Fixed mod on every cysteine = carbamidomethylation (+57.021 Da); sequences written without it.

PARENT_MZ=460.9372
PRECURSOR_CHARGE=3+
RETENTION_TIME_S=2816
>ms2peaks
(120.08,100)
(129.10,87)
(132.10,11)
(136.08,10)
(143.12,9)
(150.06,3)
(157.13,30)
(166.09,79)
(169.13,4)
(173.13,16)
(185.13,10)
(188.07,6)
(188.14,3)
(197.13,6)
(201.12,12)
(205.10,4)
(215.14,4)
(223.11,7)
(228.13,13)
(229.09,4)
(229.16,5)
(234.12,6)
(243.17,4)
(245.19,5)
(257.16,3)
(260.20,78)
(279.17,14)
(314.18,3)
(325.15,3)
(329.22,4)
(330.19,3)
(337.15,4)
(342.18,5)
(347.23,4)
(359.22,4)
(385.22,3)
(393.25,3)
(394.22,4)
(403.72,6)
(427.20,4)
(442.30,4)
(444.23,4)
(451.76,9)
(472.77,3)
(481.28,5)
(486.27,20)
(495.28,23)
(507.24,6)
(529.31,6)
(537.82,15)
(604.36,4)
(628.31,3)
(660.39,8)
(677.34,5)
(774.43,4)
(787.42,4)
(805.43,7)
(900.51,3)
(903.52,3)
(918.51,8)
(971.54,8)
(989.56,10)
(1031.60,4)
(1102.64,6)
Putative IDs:
- AIKGPHLANSILF	secure
Modifications: none
Theoretical neutral mass: 1379.7925 Da
Precursor error: -2.0 ppm
Matched intensity: 45%
Bonds covered: 7 of 12
Protein's organism: Homo sapiens
Matched peaks: Imm-F at 120.08; a2 at 157.13; y1 at 166.09; int. SI-CO at 173.13; b2 at 185.13; int. SI at 201.12; y2 at 279.17; b7^2 at 359.22; b9^2 at 451.76; b10-H2O^2 at 486.27; b10^2 at 495.28; b6 at 604.36; b10-H2O at 971.54; b10 at 989.56; b11 at 1102.64

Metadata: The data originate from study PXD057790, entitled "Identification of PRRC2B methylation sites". Species of origin: Homo sapiens. Anti-HA immunoprecipitation from HEK 293T cells; S-trap digestion with chymotrypsin, reduction and alkylation, Oasis HLB cleanup; nanoAcquity nanoLC on Q Exactive Plus, DDA Top10; Proteome Discoverer search for arginine methylation. Sample details: strain: HEK 293T; extract: chymotrypsin digest. enzyme=chymotrypsin. MS2 fragmentation method: HCD.